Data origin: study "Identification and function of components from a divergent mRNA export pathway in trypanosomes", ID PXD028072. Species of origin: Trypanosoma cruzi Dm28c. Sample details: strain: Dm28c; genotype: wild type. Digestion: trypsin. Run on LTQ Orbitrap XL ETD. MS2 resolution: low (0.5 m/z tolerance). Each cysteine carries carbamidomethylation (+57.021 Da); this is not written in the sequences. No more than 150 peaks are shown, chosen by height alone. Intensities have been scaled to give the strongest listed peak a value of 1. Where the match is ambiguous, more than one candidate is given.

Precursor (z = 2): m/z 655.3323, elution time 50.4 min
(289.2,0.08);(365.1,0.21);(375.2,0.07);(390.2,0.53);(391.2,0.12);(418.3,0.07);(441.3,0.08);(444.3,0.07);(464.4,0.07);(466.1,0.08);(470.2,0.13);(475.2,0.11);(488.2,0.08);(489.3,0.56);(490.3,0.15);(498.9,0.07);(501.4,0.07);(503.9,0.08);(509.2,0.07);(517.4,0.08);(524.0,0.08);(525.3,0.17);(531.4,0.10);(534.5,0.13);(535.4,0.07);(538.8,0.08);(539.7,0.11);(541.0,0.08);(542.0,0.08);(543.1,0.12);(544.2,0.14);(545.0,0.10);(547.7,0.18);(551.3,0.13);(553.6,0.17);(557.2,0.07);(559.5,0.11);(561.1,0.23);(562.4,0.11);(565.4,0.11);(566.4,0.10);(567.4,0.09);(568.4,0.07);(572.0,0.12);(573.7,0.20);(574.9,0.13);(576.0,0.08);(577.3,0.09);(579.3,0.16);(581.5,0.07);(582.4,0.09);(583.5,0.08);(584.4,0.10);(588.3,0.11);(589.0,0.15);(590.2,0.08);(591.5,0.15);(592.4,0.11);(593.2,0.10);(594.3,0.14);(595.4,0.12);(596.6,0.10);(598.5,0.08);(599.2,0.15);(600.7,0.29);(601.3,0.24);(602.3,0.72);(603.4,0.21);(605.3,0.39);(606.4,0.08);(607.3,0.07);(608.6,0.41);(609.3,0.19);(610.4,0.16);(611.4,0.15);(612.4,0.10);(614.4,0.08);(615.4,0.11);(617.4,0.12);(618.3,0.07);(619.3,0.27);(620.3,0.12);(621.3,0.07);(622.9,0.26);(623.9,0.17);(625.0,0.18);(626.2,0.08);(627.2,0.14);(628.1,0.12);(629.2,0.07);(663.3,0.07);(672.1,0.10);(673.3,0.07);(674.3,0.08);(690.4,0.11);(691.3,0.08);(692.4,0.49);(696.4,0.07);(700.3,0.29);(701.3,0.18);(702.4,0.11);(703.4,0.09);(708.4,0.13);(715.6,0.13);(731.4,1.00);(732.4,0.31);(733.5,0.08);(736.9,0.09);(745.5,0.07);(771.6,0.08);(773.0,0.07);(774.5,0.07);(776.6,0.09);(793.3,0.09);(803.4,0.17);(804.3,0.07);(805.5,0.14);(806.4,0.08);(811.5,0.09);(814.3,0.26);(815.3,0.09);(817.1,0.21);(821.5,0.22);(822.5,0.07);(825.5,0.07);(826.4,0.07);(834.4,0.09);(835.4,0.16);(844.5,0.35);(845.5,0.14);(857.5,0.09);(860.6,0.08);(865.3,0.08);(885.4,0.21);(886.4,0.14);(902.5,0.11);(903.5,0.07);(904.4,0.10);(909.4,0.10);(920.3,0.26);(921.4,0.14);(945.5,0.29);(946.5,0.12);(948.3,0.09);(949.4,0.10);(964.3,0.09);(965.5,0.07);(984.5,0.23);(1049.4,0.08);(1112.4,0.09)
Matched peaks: 289.2 [y2 +NR] | 390.2 [y3 +T] | 489.3 [y4 +V] | 602.3 [y5 +L] | 731.4 [y6 +E] | 844.5 [y7 +L] | 945.5 [y8 +T] | 365.1 [b3 +FGC] | 466.1 [b4 +T] | 579.3 [b5 +L] | 821.5 [b7 +EL] | 803.4 [b7-H2O] | 391.2 [y3+i] | 490.3 [y4+i] | 603.4 [y5+i] | 732.4 [y6+i] | 804.3 [b7-H2O+i] | 822.5 [b7+i] | 845.5 [y7+i] | 946.5 [y8+i]
Candidate peptides:
1. FGCTLELVTNR (prob. 0.99)
Modified residues: only the fixed ones; Formula: C56H92N16O18S; Theoretical neutral mass: 1308.6496 Da; Mass error: +0.3 ppm; Explained intensity: 26%; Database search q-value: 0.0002; Protein match: Eukaryotic peptide chain release factor subunit 1 (TCDM_04483, V5BGE7); Location: 388-398; Taxon: Trypanosoma cruzi; Observed mass: 1308.650 Da; Order taken from the database: F1-C3, N10-R11